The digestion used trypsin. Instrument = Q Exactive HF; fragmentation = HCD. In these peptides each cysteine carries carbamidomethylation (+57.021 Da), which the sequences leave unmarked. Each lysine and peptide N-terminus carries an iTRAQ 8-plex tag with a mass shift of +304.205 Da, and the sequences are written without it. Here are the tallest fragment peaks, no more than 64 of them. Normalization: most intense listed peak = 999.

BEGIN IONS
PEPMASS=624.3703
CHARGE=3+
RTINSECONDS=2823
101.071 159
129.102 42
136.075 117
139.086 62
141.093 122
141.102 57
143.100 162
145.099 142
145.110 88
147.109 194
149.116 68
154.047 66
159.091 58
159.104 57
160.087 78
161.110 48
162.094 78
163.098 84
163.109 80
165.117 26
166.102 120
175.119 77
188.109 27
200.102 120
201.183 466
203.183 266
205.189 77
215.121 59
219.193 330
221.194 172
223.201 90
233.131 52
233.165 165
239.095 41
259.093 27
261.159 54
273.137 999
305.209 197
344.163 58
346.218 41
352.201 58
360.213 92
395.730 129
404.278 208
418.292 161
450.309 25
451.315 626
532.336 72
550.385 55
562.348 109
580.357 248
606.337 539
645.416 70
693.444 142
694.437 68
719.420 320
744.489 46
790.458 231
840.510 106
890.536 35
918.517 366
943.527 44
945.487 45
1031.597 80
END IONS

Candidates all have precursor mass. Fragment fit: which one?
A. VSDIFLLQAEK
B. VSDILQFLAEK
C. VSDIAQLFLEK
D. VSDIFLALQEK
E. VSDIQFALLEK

Answer: C, VSDIAQLFLEK. The b and y ions that match come to 5 for A, 5 for B, 10 for C, 5 for D and 6 for E.

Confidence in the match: 99%
Annotation:
imm(Q)	101.071
tag ion	305.209
b1	404.278
y1	451.315
y2-H2O	562.348
y2	580.357
b3	606.337
y3	693.444
b4	719.420
b5	790.458
y4	840.510
b6	918.517
b7	1031.597